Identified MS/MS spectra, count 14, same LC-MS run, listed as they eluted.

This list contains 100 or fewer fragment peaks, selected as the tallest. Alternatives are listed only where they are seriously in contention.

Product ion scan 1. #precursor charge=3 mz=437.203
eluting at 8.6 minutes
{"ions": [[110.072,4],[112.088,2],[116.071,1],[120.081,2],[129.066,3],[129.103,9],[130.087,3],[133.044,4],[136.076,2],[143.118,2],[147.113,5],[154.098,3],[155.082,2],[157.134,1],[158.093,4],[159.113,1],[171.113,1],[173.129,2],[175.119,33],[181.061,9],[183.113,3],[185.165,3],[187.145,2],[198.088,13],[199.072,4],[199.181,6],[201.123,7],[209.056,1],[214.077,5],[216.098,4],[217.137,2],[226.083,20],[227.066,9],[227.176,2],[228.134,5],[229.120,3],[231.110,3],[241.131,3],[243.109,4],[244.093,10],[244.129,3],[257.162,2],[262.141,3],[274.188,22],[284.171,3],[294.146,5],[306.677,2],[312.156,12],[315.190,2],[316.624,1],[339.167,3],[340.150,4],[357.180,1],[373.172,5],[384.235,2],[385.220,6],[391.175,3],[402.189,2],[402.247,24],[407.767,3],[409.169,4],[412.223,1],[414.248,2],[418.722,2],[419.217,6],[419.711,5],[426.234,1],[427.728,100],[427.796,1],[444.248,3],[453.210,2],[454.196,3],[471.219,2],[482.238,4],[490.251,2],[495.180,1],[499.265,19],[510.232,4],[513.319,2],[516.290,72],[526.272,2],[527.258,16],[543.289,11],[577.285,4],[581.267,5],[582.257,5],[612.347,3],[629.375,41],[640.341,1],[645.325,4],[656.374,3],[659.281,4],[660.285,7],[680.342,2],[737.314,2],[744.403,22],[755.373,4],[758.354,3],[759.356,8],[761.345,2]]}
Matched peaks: y(1) +K = 147.11; y(2) +D = 262.14; y(3) +E = 391.18; y(4) +V = 490.25; y(5) +S = 577.29; y(6) +C[+57.0215] = 737.31; b(2) +KD = 244.13; b(4) +TV = 444.25; b(10)^2+ = 582.26; y(1)-18 = 129.10; y(1)-17 = 130.09; y(3)-18 = 373.17; b(4)-18 = 426.23; immonium C(cam) = 133.04
Potential peptides:
1. KDTVEC[+57.0215]SVEDK 90%

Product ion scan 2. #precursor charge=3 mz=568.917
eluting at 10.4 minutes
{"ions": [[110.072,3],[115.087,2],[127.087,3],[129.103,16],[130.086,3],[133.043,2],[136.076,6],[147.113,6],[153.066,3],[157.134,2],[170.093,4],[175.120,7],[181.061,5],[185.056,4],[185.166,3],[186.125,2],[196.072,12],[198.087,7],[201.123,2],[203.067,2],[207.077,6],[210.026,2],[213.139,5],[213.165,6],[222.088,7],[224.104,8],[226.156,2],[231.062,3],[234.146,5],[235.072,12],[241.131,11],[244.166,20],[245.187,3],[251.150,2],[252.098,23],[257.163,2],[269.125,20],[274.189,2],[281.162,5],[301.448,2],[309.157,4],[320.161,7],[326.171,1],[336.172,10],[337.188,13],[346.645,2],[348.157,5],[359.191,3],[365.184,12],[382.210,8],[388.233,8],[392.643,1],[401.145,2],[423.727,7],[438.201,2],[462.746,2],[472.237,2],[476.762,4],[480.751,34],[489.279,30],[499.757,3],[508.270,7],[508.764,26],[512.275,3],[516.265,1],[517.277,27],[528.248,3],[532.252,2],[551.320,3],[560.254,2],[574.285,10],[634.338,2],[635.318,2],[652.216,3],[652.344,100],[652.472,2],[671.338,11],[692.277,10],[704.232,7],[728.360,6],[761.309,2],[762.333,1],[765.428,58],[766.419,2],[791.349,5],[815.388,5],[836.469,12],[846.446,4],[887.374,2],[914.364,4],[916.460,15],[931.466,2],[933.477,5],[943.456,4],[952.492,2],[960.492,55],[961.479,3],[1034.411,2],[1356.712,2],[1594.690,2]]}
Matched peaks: y(1) +K = 147.11; y(2) +S = 234.15; y(5) +PQD = 574.29; y(6) +P = 671.34; y(6)^2+ = 336.17; y(7) +G = 728.36; y(8) +S = 815.39; b(2) +DD = 231.06; b(4) +LK = 472.24; b(6) +EC[+57.0215] = 761.31; b(9) +ESG = 1034.41; y(1)-18 = 129.10; y(1)-17 = 130.09; a(2) = 203.07; immonium C(cam) = 133.04
Potential peptides:
1. DDLKEC[+57.0215]ESGPPQDSK 90%

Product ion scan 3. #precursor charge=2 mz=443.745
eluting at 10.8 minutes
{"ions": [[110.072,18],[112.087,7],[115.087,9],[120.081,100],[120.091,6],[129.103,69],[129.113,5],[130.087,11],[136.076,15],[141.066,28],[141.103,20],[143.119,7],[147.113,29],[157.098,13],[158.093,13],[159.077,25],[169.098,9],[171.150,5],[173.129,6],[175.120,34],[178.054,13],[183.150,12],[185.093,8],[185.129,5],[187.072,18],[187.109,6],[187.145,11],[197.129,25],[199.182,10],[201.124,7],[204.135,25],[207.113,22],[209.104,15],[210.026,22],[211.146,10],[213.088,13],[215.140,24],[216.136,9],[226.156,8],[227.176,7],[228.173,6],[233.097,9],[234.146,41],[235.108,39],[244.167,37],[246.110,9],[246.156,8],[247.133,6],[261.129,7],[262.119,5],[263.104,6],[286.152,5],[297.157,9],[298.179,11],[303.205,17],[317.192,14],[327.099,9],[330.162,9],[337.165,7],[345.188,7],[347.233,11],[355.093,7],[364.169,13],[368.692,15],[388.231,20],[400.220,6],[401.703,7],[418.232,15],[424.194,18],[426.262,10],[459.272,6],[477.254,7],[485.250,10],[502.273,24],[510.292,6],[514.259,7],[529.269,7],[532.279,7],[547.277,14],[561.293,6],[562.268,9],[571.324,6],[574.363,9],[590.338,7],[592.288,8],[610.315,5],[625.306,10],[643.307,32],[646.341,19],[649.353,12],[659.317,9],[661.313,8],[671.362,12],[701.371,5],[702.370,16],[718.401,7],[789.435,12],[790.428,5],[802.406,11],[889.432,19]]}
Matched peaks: y(1) +K = 147.11; y(2) +G = 204.14; y(3) +C[+57.0215] = 364.17; y(4) +I = 477.25; y(5) +I = 590.34; y(6) +Q = 718.40; y(7) +A = 789.44; b(2) +PA = 169.10; b(3) +Q = 297.16; y(1)-18 = 129.10; y(1)-17 = 130.09; y(2)-17 = 187.11; y(6)-17 = 701.37; a(2) = 141.10
Potential peptides:
1. PAQIIC[+57.0215]GK 90%

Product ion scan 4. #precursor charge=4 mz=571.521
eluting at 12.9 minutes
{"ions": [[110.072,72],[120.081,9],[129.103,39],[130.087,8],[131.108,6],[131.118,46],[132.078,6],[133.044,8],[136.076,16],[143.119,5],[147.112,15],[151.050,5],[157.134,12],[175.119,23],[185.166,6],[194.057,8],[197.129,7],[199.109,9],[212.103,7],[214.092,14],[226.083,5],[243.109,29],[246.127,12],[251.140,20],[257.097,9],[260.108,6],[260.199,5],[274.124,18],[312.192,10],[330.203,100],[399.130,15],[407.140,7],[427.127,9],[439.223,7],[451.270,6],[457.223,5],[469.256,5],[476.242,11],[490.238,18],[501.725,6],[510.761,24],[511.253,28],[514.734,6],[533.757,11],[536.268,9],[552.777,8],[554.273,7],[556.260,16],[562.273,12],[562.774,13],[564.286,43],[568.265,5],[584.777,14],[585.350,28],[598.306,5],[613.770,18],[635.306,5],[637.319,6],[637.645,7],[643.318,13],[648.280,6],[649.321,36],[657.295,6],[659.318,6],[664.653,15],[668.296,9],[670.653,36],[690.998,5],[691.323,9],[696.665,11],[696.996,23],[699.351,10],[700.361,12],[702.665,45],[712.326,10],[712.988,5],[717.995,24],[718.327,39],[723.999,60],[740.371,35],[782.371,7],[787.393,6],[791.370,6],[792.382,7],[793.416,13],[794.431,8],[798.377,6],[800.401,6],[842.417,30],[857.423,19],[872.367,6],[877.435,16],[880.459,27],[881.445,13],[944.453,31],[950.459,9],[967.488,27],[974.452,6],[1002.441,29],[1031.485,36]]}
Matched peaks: y(1) +R = 175.12; y(3) +YL = 451.27; y(4) +M[+15.9949] = 598.31; y(5) +T = 699.35; y(6) +T = 800.40; y(7) +G = 857.42; y(8) +S = 944.45; y(9) +S = 1031.49; y(10)^2+ +H = 584.78; y(14)^2+ = 791.37; y(18)^3+ = 670.65; y(19)^3+ +C[+57.0215] = 724.00; b(2) +LC[+57.0215] = 274.12; y(8)-64 = 880.46; y(9)-64 = 967.49; y(10)-64^2+ = 552.78; b(7)-17 = 782.37; a(2) = 246.13; int NTRP = 469.26; immonium H = 110.07; immonium C(cam) = 133.04; immonium Y = 136.08
Potential peptides:
1. LC[+57.0215]GNTRPSTQHSSGTTM[+15.9949]YLR 99%

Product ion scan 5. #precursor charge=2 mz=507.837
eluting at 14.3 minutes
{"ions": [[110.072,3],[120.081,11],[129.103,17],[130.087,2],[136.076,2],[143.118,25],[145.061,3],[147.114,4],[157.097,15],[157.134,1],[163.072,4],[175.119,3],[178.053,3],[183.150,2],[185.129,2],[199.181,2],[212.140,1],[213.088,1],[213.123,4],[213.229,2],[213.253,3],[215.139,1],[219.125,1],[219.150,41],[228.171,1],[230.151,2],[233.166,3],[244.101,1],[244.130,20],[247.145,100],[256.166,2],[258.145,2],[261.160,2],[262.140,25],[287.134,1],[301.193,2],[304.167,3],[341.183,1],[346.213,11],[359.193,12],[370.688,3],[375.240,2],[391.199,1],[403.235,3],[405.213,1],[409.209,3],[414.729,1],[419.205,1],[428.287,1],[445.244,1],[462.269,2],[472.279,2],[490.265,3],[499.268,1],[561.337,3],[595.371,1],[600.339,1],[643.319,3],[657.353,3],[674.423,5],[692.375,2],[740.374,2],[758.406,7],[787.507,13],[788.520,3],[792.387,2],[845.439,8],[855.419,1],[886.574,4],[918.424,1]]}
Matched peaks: y(1) +R = 175.12; y(3) +TV = 375.24; y(4) +S = 462.27; y(5) +V = 561.34; y(6) +I = 674.42; y(7) +I = 787.51; y(8) +V = 886.57; b(2) +KV = 228.17; y(4)-17 = 445.24
Potential peptides:
1. KVIIVSTVR 90%

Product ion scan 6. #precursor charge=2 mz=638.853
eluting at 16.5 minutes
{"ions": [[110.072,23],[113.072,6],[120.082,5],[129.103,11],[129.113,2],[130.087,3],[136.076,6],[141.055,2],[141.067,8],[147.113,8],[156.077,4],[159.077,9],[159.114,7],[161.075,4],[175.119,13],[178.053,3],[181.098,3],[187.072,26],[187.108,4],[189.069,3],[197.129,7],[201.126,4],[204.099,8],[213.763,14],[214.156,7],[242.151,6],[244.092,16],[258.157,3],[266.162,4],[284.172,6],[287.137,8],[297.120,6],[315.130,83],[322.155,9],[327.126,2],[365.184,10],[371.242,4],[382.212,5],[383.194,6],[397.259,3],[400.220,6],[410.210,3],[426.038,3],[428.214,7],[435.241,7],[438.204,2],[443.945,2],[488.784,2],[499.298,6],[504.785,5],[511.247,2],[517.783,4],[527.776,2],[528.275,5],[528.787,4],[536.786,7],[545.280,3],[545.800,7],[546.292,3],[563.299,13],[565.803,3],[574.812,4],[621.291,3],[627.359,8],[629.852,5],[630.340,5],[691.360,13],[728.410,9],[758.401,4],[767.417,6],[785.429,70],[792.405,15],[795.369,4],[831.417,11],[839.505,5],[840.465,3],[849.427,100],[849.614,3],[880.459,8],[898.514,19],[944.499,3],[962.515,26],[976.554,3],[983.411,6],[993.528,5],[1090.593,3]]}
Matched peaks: y(1) +K = 147.11; y(2) +H = 284.17; y(3) +L = 397.26; y(7) = 839.51; y(8) +H = 976.55; y(8)^2+ = 488.78; y(9) +N = 1090.59; y(9)^2+ = 545.80; b(2) +SV = 187.11; b(4) +NH = 438.20; b(8) = 880.46; b(9) +L = 993.53; b(10)^2+ +H = 565.80; y(1)-18 = 129.10; y(1)-17 = 130.09; y(2)-18 = 266.16; b(6)-17 = 621.29; a(2) = 159.11; precursor-18^2+ = 629.85; precursor-17^2+ = 630.34; immonium H = 110.07
Potential peptides:
1. SVNHSLLELHK 90%

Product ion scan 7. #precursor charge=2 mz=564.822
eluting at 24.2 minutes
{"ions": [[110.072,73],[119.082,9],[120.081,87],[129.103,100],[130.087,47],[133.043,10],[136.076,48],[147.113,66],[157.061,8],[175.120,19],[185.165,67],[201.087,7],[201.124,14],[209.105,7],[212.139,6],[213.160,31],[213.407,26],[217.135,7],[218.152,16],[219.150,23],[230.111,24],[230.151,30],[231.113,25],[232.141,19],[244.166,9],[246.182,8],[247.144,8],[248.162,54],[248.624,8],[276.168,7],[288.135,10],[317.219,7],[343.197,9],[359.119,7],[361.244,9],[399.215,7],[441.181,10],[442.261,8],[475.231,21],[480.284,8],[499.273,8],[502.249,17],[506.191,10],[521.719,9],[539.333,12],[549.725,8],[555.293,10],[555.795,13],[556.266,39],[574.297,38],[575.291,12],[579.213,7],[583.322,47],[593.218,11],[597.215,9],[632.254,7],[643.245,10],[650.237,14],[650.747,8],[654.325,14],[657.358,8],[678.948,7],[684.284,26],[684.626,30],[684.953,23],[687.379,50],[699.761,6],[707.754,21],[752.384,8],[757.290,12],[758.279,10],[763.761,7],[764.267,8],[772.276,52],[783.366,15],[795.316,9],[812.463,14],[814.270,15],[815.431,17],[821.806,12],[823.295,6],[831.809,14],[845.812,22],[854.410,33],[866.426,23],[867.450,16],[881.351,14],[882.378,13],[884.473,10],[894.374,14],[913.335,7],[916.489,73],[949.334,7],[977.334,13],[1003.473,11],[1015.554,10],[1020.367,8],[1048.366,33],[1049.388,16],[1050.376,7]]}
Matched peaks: y(1) +R = 175.12; y(2) +G = 232.14; y(4) +NE = 475.23; y(5) +V = 574.30; y(6) +L = 687.38; y(7) +Q = 815.43; y(8) +T = 916.49; y(9) +V = 1015.55; b(2) +IV = 213.16; y(7)-18^2+ = 399.22; y(9)-18^2+ = 499.27; a(2) = 185.17
Potential peptides:
1. IVTQLVNEGR 99%

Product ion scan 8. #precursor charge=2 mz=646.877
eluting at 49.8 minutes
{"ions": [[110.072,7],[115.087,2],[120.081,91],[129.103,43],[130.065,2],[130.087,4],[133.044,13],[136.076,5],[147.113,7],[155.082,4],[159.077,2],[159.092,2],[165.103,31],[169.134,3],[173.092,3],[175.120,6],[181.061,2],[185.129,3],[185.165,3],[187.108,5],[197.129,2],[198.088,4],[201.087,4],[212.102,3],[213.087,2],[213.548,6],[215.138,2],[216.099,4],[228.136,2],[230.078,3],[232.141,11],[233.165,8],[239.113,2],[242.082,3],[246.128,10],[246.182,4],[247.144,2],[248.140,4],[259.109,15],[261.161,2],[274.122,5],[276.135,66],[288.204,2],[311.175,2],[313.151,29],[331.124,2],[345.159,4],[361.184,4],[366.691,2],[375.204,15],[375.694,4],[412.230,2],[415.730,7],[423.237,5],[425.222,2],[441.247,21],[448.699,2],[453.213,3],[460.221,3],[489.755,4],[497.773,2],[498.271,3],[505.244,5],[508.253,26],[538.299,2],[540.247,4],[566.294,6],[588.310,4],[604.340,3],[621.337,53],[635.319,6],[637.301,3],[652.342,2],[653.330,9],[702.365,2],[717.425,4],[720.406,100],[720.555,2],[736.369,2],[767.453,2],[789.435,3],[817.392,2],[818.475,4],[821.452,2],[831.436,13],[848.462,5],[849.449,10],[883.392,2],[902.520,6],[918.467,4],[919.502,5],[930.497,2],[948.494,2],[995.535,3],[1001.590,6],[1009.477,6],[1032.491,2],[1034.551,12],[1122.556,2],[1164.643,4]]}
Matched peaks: y(1) +K = 147.11; y(2) +V = 246.18; y(7) = 789.44; y(8) +L = 902.52; y(9) +V = 1001.59; y(10) +Y = 1164.64; b(8) = 948.49; y(1)-18 = 129.10; y(1)-17 = 130.09; b(8)-18 = 930.50; immonium Y = 136.08
Potential peptides:
1. KYVLDDLTVVK 90%
Likely also present: FIDTTLTITNR, charge 2, m/z 647.85; its peaks: y(1) = 175.12; b(2) = 261.16; y(5) = 604.34; y(6) = 717.43; y(7) = 818.48; y(9) = 1034.55

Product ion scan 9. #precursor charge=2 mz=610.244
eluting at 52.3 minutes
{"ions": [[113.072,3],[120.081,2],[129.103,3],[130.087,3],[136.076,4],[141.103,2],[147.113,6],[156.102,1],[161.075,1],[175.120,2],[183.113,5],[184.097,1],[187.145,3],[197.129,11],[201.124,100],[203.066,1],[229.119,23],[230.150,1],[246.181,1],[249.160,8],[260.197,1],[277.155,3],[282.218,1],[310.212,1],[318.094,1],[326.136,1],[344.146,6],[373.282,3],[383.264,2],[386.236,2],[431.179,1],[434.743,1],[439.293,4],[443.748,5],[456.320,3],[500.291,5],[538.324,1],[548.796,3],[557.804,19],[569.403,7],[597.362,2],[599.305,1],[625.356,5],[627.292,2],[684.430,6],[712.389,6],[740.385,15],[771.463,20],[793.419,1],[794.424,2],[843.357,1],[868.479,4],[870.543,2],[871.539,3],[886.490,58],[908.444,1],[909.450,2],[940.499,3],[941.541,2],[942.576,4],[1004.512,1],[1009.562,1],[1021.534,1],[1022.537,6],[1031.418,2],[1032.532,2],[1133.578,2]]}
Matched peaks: y(1) +K = 147.11; y(5) = 627.29; y(7) +TD = 843.36; y(9) +GM = 1031.42; y(1)-18 = 129.10; y(1)-17 = 130.09; a(2) = 161.08; immonium F = 120.08
Potential peptides:
1. GMGMTDMFSDK 90%

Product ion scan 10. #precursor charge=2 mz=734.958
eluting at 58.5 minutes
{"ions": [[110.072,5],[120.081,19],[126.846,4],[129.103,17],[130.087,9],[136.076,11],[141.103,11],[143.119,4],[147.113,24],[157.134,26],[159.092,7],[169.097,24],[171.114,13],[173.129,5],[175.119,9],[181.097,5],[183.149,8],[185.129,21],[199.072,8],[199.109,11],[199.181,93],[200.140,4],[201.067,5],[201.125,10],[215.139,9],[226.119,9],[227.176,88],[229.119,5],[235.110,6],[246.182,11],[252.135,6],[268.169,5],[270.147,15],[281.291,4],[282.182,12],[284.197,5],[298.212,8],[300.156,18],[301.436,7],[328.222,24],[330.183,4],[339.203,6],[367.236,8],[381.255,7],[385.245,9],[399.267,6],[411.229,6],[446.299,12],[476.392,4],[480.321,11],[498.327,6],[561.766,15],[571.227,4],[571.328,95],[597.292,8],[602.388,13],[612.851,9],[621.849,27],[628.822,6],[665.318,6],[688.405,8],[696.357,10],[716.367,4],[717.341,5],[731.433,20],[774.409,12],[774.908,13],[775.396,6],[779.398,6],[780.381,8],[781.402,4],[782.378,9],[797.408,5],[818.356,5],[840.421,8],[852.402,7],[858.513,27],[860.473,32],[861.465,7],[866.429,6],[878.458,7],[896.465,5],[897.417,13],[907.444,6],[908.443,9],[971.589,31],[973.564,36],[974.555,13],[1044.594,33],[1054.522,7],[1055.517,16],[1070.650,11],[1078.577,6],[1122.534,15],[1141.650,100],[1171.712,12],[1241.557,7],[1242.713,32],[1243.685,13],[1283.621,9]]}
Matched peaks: y(1) +K = 147.11; y(6) = 688.41; y(8) +GI = 858.51; y(9) +I = 971.59; y(10) +V = 1070.65; y(11) +T = 1171.71; b(2) +IA = 185.13; b(3) +I = 298.21; b(4) +T = 399.27; b(5) +V = 498.33; y(1)-18 = 129.10; y(1)-17 = 130.09; b(4)-18 = 381.26; b(5)-18 = 480.32; a(2) = 157.13
Potential peptides:
1. IAITVIGIGNEIKK 90%

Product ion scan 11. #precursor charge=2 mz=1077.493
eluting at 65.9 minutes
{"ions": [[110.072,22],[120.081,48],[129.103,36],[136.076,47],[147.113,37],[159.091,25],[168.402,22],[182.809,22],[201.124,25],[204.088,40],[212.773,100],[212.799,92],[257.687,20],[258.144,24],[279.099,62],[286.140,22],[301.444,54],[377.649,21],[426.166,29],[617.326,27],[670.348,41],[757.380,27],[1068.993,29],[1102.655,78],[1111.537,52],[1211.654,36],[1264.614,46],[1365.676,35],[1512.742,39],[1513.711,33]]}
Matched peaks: y(1) +K = 147.11; y(5) = 617.33; y(12) = 1365.68; y(13) +F = 1512.74; b(2) +DY = 279.10; b(3) +F = 426.17; y(1)-18 = 129.10; y(2)-17 = 258.14; immonium H = 110.07; immonium F = 120.08; immonium Y = 136.08
Potential peptides:
1. DYFSEFTGEPHNLQDVQK 90%

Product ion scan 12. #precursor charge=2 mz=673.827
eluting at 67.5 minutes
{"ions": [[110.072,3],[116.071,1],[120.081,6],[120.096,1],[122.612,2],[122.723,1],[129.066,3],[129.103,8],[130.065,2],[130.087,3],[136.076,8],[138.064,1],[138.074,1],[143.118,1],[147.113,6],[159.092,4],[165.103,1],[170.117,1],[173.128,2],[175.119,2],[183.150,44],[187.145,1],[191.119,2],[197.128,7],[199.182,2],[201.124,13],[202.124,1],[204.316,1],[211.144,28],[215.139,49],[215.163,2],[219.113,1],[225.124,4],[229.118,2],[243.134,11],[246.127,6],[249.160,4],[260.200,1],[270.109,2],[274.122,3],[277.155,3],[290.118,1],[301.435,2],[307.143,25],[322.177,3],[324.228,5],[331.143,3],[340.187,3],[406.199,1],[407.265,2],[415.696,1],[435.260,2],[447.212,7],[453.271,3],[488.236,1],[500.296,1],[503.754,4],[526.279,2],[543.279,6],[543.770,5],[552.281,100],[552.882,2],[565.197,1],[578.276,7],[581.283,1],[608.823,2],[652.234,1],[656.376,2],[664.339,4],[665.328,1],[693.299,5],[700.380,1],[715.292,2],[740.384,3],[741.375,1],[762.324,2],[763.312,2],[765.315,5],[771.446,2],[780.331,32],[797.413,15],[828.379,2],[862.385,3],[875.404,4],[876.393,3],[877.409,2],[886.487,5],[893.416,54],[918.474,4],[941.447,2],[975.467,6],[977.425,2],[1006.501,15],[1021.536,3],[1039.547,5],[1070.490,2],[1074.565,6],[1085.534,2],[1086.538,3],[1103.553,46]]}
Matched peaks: y(1) +K = 147.11; y(2) +C[+57.0215] = 307.14; y(5) +YNM = 715.29; y(6) +I = 828.38; y(7) +I = 941.45; y(8) +E = 1070.49; b(2) +YL = 277.16; b(3) +E = 406.20; y(1)-18 = 129.10; y(1)-17 = 130.09; y(2)-17 = 290.12; a(2) = 249.16; immonium Y = 136.08
Potential peptides:
1. YLEIIYNMC[+57.0215]K 90%

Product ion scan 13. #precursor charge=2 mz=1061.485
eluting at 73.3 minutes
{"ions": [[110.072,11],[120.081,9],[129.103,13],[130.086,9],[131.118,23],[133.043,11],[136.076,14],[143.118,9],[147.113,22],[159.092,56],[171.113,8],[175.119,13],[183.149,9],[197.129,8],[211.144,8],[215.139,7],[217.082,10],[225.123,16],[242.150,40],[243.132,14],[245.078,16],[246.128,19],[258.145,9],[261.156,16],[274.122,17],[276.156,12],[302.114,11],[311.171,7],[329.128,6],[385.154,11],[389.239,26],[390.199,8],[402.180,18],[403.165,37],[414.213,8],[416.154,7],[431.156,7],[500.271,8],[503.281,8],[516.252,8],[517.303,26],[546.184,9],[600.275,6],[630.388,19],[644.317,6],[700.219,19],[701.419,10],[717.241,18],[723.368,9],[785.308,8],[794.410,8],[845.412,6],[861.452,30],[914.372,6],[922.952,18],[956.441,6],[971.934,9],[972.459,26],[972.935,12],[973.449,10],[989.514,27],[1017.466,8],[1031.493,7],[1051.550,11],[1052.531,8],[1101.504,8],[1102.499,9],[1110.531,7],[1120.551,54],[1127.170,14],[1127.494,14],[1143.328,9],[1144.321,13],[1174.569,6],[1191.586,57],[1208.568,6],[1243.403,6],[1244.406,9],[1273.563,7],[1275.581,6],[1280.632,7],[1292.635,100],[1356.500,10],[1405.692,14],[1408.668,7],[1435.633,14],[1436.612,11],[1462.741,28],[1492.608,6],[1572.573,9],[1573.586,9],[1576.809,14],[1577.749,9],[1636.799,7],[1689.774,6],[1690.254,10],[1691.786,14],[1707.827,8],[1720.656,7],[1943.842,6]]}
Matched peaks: y(1) +K = 147.11; y(2) +E = 276.16; y(3) +L = 389.24; y(4) +Q = 517.30; y(5) +L = 630.39; y(6) +A = 701.42; y(7) +C[+57.0215] = 861.45; y(8) +Q = 989.51; y(9) +M = 1120.55; y(10) +A = 1191.59; y(11) +T = 1292.64; y(13) +GL = 1462.74; b(2) +DE = 245.08; b(3) +W = 431.16; b(4) +D = 546.18; b(6) +NG = 717.24; y(1)-18 = 129.10; y(1)-17 = 130.09; y(2)-18 = 258.15; y(4)-17 = 500.27; y(10)-17 = 1174.57; y(13)-17^2+ = 723.37; b(6)-17 = 700.22; a(2) = 217.08; a(3) = 403.17; int GL-28 = 143.12; int GL = 171.11; int LT-18 = 197.13; int LT = 215.14; int LE-18 = 225.12; int LQ = 242.15; int LE = 243.13; int WD = 302.11; int WDN = 416.15; immonium C(cam) = 133.04; immonium W = 159.09
Potential peptides:
1. DEWDNGLTAMQC[+57.0215]ALQLEK 99%

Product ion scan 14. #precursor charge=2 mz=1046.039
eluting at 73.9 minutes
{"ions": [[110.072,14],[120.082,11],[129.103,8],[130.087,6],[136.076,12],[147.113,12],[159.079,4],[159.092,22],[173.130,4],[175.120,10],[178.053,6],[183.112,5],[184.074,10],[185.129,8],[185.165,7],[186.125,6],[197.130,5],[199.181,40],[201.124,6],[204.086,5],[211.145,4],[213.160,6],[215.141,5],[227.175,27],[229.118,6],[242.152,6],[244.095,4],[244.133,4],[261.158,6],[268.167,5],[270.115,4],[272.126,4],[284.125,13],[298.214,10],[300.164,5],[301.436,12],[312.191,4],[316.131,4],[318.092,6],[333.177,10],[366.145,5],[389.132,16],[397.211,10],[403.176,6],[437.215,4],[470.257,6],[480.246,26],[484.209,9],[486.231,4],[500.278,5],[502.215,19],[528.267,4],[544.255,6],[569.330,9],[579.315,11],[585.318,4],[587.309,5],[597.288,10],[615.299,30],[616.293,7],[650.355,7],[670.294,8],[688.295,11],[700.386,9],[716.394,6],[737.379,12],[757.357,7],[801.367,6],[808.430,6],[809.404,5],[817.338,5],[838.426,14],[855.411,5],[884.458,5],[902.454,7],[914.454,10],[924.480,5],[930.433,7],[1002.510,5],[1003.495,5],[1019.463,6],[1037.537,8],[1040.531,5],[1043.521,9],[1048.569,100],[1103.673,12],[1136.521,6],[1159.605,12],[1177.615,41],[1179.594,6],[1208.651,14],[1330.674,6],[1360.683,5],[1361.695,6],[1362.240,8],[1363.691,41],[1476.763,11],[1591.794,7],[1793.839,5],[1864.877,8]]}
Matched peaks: y(1) +K = 147.11; y(3) +AD = 333.18; y(4) +F = 480.25; y(5) +V = 579.32; y(6) +A = 650.36; y(7) +S = 737.38; y(8) +T = 838.43; y(10) +PI = 1048.57; y(11) +E = 1177.62; y(12) +W = 1363.69; y(13) +L = 1476.76; y(14) +D = 1591.79; y(16) +SD = 1793.84; y(17) +A = 1864.88; b(2) +II = 227.18; b(3) +A = 298.21; b(5) +SD = 500.28; b(6) +D = 615.30; b(8) +LW = 914.45; b(9) +E = 1043.52; y(1)-18 = 129.10; y(1)-17 = 130.09; y(2)-18 = 244.13; y(11)-18 = 1159.61; b(6)-18 = 597.29; a(2) = 199.18; a(6) = 587.31; precursor-17^2+ = 1037.54; int IA = 185.13; int IT-18 = 197.13; int DL-28 = 201.12; int PI = 211.15; int IT = 215.14; int DL = 229.12; int PIT = 312.19; int WE = 316.13; int SDD = 318.09; int ASDD = 389.13; int PITSAV = 569.33; immonium F = 120.08; immonium W = 159.09
Potential peptides:
1. IIASDDLWEPITSAVFADK 99%

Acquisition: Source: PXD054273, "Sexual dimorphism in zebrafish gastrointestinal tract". The material is from Danio rerio. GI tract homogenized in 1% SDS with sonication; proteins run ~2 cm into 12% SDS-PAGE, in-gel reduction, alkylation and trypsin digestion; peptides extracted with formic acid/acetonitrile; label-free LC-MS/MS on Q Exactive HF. Conditions of this sample: material: gastrointestinal tract. Cleavage enzyme: trypsin. Mass spectrometer Q Exactive HF, fragmentation HCD.